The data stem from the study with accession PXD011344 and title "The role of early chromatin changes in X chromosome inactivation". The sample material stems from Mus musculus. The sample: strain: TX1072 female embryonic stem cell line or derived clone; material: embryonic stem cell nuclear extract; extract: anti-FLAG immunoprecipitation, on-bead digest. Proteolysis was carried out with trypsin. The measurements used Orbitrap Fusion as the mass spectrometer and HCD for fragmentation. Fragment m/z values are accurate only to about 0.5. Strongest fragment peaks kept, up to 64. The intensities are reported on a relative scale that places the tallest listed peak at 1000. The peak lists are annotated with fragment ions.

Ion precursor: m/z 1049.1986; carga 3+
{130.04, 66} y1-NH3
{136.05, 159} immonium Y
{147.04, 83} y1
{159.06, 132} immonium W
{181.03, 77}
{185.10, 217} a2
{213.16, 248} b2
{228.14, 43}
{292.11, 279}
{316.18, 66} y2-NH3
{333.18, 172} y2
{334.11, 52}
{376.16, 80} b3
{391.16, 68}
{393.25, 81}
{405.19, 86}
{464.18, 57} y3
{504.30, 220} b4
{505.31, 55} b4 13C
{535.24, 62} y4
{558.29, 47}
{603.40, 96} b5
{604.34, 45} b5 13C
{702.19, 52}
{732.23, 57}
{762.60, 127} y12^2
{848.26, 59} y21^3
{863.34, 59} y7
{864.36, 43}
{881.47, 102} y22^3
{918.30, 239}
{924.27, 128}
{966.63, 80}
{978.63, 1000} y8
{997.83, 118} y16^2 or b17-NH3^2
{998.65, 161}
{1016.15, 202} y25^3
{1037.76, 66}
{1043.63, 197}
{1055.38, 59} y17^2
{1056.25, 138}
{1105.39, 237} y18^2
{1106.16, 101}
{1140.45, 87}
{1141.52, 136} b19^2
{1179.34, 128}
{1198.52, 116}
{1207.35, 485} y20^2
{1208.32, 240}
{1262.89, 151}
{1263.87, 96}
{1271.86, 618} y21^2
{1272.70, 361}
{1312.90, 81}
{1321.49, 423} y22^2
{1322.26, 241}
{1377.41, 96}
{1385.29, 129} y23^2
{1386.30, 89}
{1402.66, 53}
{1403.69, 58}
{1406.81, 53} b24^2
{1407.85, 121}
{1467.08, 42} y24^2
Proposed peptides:
1. VLYQVEGFVDKNNDLLYRDLSQAMWK via the M+1 peak	likely, 65%
2. VLYQVEGFVDKNNDLLYRDLSQ(+0.98)AMWK	unlikely, 10%
3. VLYQVEGFVDKN(+0.98)NDLLYRDLSQAMWK	unlikely, 5%
4. VLYQVEGFVDKNN(+0.98)DLLYRDLSQAMWK	unlikely, 5%
Protein match: Unconventional myosin-Ib (Myo1b, P46735) | Protein's organism: Mus musculus | Precursor neutral mass: 3144.574 Da (M+1 peak)